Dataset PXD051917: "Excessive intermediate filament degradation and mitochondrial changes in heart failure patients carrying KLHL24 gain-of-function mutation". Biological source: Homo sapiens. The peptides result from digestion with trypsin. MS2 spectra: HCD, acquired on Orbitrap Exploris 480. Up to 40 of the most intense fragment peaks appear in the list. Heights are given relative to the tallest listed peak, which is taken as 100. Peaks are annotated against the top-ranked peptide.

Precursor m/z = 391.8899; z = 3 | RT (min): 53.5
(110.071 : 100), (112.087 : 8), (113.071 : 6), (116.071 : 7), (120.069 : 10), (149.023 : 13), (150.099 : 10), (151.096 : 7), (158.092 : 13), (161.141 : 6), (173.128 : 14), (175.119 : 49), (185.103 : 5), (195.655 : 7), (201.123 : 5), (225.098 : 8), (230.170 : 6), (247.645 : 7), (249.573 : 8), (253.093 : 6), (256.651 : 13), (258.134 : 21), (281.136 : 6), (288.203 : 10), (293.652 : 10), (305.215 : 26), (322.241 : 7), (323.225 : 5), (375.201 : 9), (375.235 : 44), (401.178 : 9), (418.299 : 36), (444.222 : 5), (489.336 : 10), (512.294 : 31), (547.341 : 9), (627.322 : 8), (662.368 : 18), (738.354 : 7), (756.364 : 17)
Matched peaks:
- immonium H, 110.071
- immonium R-NH3, 112.087
- y1-NH3, 158.092
- internal-SI-CO, 173.128
- y1, 175.119
- internal-SI, 201.123
- internal-HS, 225.098
- y4-H2O^2+, 247.645
- internal-DH, 253.093
- y4^2+, 256.651
- y2, 288.203
- tag ion, 305.215
- y3, 375.235
- b1, 418.299
- y4, 512.294
- b2, 547.341
- y5, 627.322
- b3, 662.368
- y6-H2O, 738.354
- y6, 756.364
Likeliest peptide: [+304.2071]-IEDHSIR, fairly confident, 85%; else [+304.2071]-LEDHSIR, doubtful, 10%
Elemental formula: C44[13C]7H85N13[15N]2O16
Monoisotopic mass: 1172.6474 Da
Precursor mass error: +0.4 ppm
Intensity explained: 72%
Order not shown by the fragments: none